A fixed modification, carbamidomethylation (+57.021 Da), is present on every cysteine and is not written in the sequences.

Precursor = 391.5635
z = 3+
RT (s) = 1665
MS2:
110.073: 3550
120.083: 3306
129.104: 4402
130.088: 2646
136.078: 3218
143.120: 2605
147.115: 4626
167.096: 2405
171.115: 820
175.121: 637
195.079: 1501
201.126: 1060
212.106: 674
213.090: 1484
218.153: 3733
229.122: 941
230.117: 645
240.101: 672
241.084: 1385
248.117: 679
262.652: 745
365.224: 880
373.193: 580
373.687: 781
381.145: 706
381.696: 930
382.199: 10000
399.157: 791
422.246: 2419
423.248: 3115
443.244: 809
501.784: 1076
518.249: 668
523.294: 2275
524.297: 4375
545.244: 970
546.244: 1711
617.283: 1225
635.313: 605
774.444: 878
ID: AVVEAEKEVAK (confidence 0.90)
Calculated monoisotopic mass: 1171.6449 Da
Precursor error: +20.3 ppm
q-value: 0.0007
Precursor neutral mass: 1171.669 Da
Order taken from the database: A1-V2, V3-E4, A5-V9
Fragment assignments: 147.115 -> y1, 129.104 -> y1-H2O, 218.153 -> y2, 130.088 -> y1-NH3, 143.120 -> a2, 501.784 -> y9++, 201.126 -> y2-NH3, 774.444 -> y7, 171.115 -> b2, 443.244 -> y8-H2O++

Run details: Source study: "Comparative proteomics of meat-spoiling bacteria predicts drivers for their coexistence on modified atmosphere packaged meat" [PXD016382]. Recorded for this sample: material: bacterial cells; medium: meat simulation medium; time: exponential growth phase. Peptides were produced with trypsin as the protease. Spectra were acquired by HCD fragmentation; the instrument was Q Exactive HF-X.